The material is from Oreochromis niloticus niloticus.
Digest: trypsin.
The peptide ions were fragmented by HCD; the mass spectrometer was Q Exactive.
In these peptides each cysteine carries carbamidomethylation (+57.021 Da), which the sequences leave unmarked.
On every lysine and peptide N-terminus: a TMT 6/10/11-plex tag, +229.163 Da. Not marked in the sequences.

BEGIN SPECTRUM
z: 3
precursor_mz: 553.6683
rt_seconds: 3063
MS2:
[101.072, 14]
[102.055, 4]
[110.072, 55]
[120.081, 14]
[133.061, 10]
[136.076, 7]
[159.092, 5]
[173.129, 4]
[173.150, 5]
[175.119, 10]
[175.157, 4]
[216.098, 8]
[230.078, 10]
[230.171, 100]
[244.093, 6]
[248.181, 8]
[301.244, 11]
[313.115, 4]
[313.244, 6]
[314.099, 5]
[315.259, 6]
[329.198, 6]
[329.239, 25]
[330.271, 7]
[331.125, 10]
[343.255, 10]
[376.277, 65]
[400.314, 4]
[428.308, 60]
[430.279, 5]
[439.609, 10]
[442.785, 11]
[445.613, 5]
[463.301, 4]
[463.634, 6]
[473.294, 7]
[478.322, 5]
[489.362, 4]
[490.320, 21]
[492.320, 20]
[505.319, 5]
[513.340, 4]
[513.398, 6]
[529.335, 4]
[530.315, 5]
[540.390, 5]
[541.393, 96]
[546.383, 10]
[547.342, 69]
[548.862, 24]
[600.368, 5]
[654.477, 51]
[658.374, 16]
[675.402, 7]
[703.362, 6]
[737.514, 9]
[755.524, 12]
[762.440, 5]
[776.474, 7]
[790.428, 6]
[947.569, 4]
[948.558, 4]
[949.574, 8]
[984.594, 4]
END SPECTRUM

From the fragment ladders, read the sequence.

Taking the precursor at m/z 553.6683 with its charge of 3+, we get a neutral mass of 1657.983 Da.

y ladder, starting at 19.018 for water plus a proton, read from the C-terminus:
y1 376.277: +357.259 = K(+229.16)
y2 490.320: +114.043 = N
y3 547.342: +57.022 = G
y4 675.402: +128.060 = Q
y5 790.428: +115.026 = D
Gap from the last y ion to MH+: 868.56 = residues not identified by this step

b series, reading in from the N-terminus, initial value a proton (1.007):
b1 329.239: +328.232 = V with the terminal +229.16
b2 428.308: +99.069 = V
b3 541.393: +113.085 = L/I
b4 654.477: +113.084 = L/I
b5 755.524: +101.047 = T
b7 984.594: +229.070 = a gap that may be D + N (this step gives no order)

The complement of y 790.428 lies 114.05 from b 755.524: N

The match is the peptide VVLLTNDQGNK. Its calculated mass is 1657.977 Da. These steps cannot tell L from I.

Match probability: 99%
Labelled peaks: 101.072 = Imm-Q, 216.098 = int(TN), 230.078 = int(ND), 230.171 = intact tag, 244.093 = int(DQ), 301.244 = a1, 313.115 = int(TND-H2O), 329.239 = b1, 331.125 = int(TND), 376.277 = y1, 400.314 = a2, 428.308 = b2, 473.294 = y2-NH3, 490.320 = y2, 513.398 = a3, 529.335 = y3-H2O, 530.315 = y3-NH3, 541.393 = b3, 547.342 = y3, 654.477 = b4, 658.374 = y4-NH3, 675.402 = y4, 737.514 = b5-H2O, 755.524 = b5, 790.428 = y5, 984.594 = b7